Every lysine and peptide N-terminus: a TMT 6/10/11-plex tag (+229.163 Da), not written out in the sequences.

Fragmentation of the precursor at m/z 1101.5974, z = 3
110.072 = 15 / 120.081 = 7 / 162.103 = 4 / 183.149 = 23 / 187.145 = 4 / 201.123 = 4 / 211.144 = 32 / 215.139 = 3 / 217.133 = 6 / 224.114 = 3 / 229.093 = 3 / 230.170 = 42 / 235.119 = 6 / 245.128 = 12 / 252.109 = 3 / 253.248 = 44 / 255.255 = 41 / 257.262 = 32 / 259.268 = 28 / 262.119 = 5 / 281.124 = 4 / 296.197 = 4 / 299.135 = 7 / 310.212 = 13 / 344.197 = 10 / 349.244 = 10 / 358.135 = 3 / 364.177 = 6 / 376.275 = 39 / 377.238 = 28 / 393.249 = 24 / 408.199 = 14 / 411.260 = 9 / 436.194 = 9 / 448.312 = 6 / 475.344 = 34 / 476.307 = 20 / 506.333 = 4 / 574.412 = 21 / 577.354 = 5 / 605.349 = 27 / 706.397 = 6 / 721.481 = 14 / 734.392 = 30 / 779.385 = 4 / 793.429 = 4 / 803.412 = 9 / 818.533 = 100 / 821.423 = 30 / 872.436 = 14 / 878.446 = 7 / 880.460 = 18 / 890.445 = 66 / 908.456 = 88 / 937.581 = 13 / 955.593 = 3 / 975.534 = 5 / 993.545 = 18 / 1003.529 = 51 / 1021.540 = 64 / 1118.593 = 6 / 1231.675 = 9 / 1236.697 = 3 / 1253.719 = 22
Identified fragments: 376.275 is y1 +K | 475.344 is y2 +V | 574.412 is y3 +V | 721.481 is y4 +F | 818.533 is y5 +P | 955.593 is y6 +H | 377.238 is b1 +F | 476.307 is b2 +V | 605.349 is b3 +E | 734.392 is b4 +E | 821.423 is b5 +S | 908.456 is b6 +S | 1021.540 is b7 +I | 1118.593 is b8 +P | 1231.675 is b9 +L | 1236.697 is y9-H2O | 803.412 is b5-H2O | 890.445 is b6-H2O | 1003.529 is b7-H2O | 349.244 is a1 | 448.312 is a2 | 577.354 is a3 | 706.397 is a4 | 793.429 is a5 | 880.460 is a6 | 993.545 is a7 | 183.149 is internal IP-CO | 187.145 is internal TI-CO | 201.123 is internal SI | 211.144 is internal IP | 215.139 is internal TI | 217.133 is internal PF-CO | 229.093 is internal NN | 235.119 is internal HP | 245.128 is internal PF | 262.119 is internal FN | 310.212 is internal PLV | 344.197 is internal PFV | 358.135 is internal NNE | 411.260 is internal SIPL | 110.072 is H immonium | 120.081 is F immonium | 230.170 is intact tag
Sequence: FVEESSIPLVTIFNNEPSDHPFVVK, probability 0.85; else FVEESSIPLVTIFNNEPSNHPFVVK selected as M+1, probability 0.15
Calculated monoisotopic mass: 3301.7640 Da
Mass error: +1.9 ppm
Intensity explained: 76%
Backbone bonds with an ion: 15 of 24
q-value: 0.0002
Precursor neutral mass: 3301.770 Da

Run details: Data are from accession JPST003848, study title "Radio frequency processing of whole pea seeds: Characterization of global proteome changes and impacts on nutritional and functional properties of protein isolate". Species sampled: Lathyrus oleraceus subsp. oleraceus. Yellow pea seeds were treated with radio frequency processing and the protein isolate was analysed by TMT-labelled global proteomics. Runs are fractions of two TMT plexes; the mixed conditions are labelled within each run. The protein sample was treated with trypsin for digestion. The instrument was Q Exactive.